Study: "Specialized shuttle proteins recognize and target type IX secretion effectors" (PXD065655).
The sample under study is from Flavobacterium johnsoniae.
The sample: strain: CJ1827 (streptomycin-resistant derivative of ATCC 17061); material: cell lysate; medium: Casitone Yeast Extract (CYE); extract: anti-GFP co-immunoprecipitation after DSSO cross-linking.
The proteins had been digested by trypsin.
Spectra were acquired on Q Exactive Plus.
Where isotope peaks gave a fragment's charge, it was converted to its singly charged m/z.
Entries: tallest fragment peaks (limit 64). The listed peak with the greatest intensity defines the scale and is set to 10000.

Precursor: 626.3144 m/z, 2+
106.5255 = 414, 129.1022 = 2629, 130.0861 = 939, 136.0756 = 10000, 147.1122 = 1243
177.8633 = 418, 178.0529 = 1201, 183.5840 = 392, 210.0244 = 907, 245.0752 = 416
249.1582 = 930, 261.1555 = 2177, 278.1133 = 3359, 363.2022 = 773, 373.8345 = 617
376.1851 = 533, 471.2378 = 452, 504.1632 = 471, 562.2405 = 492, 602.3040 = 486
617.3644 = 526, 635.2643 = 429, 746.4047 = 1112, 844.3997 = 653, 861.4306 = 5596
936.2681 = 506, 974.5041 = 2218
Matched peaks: 136.08 (Imm-Y); 861.43 (y7); 278.11 (b3); 129.10 (y1-H2O); 974.50 (y8); 261.16 (y2); 147.11 (y1); 746.40 (y6); 130.09 (y1-NH3); 844.40 (y7-NH3); 376.19 (y3); 617.36 (y5); 635.26 (b6); 245.08 (DE internal)
Candidate: GGYIDELKDNK, 0.99
Modified residues: none
Chemical formula: C54H86N14O20
Calculated mass: 1250.6143 Da
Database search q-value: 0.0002
Residues whose order the peaks leave open: G1-Y3, L7-K8